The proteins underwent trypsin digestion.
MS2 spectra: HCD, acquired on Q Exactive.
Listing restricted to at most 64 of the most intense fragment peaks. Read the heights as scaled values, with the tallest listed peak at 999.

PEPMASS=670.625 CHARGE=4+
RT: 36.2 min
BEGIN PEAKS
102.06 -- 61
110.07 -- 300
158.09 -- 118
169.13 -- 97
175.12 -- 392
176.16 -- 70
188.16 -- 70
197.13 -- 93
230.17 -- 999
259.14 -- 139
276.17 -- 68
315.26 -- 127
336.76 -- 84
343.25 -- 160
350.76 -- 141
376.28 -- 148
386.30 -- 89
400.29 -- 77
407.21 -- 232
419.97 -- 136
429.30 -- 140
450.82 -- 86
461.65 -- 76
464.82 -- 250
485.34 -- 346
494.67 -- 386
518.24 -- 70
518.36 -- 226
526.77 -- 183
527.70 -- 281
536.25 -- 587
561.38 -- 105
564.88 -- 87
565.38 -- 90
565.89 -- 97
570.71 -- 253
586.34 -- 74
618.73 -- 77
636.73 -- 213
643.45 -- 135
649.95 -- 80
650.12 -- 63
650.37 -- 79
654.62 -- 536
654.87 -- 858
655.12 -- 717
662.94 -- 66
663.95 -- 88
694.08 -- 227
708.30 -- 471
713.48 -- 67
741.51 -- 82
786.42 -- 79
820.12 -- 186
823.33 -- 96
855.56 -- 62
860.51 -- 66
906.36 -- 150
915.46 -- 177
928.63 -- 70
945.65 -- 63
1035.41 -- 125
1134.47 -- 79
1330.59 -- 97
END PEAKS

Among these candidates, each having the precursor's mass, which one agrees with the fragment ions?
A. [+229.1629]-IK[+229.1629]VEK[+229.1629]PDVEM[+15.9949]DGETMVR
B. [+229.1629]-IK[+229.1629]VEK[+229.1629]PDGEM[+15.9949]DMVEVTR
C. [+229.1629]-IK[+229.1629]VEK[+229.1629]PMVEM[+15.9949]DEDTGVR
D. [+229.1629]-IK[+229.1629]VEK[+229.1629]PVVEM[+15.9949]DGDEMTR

Answer: D ([+229.1629]-IK[+229.1629]VEK[+229.1629]PVVEM[+15.9949]DGDEMTR).

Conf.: very strong, 99%
Peak labels:
175.12,y1
276.17,y2
407.21,y3
536.25,y4
708.30,y6
823.33,y7
343.25,b1
350.76,b2(2+)
400.29,b3(2+)
928.63,b4
464.82,b4(2+)
643.45,b5(2+)
429.30,b5(3+)
461.65,b6(3+)
741.51,b7(2+)
494.67,b7(3+)
527.70,b8(3+)
855.56,b9(2+)
570.71,b9(3+)
158.09,y1-NH3
259.14,y2-NH3
518.24,y4-H2O
906.36,y8-CH4SO
1035.41,y9-CH4SO
1134.47,y10-CH4SO
1330.59,y12-CH4SO
315.26,a1
654.62,precursor-CH4SO(4+)
102.06,Imm-E
230.17,whole tag
654.87,precursor-CH4SO(4+) M+1
655.12,precursor-CH4SO(4+) M+2